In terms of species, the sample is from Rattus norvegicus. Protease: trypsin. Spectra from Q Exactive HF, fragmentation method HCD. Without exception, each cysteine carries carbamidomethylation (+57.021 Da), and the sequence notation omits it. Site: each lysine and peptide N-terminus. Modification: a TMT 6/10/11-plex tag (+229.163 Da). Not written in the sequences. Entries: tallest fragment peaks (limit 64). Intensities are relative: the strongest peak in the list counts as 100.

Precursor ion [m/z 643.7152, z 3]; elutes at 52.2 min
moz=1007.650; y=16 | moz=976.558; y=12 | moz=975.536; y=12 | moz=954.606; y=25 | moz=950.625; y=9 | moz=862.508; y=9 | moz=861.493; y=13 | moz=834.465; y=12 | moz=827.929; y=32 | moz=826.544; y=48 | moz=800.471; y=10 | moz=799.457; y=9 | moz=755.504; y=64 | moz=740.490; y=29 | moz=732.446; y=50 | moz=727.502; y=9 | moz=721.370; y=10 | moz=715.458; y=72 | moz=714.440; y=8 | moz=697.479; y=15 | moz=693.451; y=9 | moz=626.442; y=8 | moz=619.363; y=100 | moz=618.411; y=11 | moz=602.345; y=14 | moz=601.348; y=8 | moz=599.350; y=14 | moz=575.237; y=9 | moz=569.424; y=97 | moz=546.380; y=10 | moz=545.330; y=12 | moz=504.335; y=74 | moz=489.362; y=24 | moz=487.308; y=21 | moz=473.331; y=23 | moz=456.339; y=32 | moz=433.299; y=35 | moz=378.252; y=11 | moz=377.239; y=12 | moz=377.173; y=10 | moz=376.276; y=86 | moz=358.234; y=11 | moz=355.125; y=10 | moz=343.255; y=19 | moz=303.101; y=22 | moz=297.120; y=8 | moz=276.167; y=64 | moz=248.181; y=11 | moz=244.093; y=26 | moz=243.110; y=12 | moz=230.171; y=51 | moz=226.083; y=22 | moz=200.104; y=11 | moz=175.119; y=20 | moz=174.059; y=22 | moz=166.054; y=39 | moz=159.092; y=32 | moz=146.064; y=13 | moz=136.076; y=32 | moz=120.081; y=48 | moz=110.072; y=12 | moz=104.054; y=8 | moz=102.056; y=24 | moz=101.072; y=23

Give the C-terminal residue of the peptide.
K, that is, lysine.

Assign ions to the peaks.
376.28 [y1], 504.34 [y2], 619.36 [y3], 732.45 [y4], 861.49 [y5], 975.54 [y6], 343.26 [b1], 456.34 [b2], 569.42 [b3], 755.50 [b4], 826.54 [b5], 954.61 [b6], 487.31 [y2-NH3], 601.35 [y3-H2O], 714.44 [y4-H2O], 200.10 [AQ internal], 226.08 [NE-H2O internal], 243.11 [QN internal], 244.09 [NE internal], 101.07 [imm. Q], 102.06 [imm. E], 159.09 [imm. W], 230.17 [intact tag]

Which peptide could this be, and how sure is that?
#1 LLLWAQNELDQK (very strong, 99%)

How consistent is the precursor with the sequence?
Theoretical m/z = 643.7118, thus error = +5.2 ppm.

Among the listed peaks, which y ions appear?
y1, y2, y3, y4, y5 and y6.

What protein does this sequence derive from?
BWK-1 (Gid8, A0A8I6AEK9), residues 198 to 209.